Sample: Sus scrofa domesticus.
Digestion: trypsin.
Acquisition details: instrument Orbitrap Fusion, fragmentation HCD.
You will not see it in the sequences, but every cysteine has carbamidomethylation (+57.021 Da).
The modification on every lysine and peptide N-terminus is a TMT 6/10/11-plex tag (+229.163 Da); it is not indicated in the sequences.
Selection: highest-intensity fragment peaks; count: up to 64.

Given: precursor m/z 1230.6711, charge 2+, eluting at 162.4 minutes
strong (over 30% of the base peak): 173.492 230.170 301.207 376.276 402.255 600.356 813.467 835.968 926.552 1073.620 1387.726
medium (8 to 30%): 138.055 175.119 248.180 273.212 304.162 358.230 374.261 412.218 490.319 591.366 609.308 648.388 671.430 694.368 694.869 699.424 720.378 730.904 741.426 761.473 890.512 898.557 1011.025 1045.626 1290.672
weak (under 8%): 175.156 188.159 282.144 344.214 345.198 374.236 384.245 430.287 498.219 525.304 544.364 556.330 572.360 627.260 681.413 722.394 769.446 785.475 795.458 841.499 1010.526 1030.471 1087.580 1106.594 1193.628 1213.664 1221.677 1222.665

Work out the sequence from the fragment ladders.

Neutral mass 2459.328 Da (precursor m/z 1230.6711, 2+).

From a start of water plus a proton (19.018), the y ions read from the C-terminal end:
y1 376.276: +357.258 = K(+229.16)
y2 490.319: +114.043 = N
y3 591.366: +101.047 = T
y4 648.388: +57.022 = G
y5 761.473: +113.085 = L/I
y6 890.512: +129.039 = E
y8 1106.594: +216.082 = a mass that would fit D + T, or E + S
y9 1193.628: +87.034 = S
y10 1290.672: +97.044 = P
y11 1387.726: +97.054 = P
From the last y ion to the intact peptide (MH+): 1072.61 = a gap (residues unknown)

b series, N-terminal residue first, counted from a proton (1.007):
b1 301.207: +300.200 = A with the terminal +229.16
b2 402.255: +101.048 = T
b4 600.356: +198.101 = a mass that would fit P + T
b5 699.424: +99.068 = V
b6 813.467: +114.043 = N
b7 926.552: +113.085 = L/I
b8 1073.620: +147.068 = F

Sequence with mass gaps: AT[198.101]VNLFPPS[216.082]ELGTNK. L = Leu or Ile.

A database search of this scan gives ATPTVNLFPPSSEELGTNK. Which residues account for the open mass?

The gap of 198.101 is PT, calculated 198.100.
The gap of 216.082 is SE, calculated 216.075.
The peptide's calculated mass is 2459.331 Da.

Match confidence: almost certain, 99%
Fragment ions:
230.170 → intact tag
273.212 → a1
282.144 → int. PPS
301.207 → b1
374.261 → a2
376.276 → y1
384.245 → b2-H2O
402.255 → b2
412.218 → int. PTVN
490.319 → y2
498.219 → int. PPSSE
525.304 → int. PTVNL
572.360 → a4
591.366 → y3
600.356 → b4
627.260 → int. PPSSEE
648.388 → y4
671.430 → a5
681.413 → b5-H2O
694.368 → y11^2
694.869 → y11^2 isotope
699.424 → b5
761.473 → y5
785.475 → a6
795.458 → b6-H2O
813.467 → b6
890.512 → y6
898.557 → a7
926.552 → b7
1045.626 → a8
1073.620 → b8
1106.594 → y8
1193.628 → y9
1221.677 → precursor-H2O^2
1290.672 → y10
1387.726 → y11